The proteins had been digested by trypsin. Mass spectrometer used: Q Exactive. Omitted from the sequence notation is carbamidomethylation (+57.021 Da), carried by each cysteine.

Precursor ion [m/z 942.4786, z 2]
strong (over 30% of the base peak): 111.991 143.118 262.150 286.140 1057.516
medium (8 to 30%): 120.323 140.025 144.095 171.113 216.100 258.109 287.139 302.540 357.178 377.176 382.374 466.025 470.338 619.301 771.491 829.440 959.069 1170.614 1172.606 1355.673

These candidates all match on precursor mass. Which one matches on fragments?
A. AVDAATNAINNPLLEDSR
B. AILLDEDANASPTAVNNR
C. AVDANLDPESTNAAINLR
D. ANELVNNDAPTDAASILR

Result: A, AVDAATNAINNPLLEDSR.

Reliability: 0.99
Assigned peaks:
262.15,y2
1057.52,y9
286.14,b3
143.12,a2
1355.67,y12
1170.61,y10
357.18,b4
829.44,y7
258.11,internal DAA
171.11,b2
619.30,y5
377.18,y3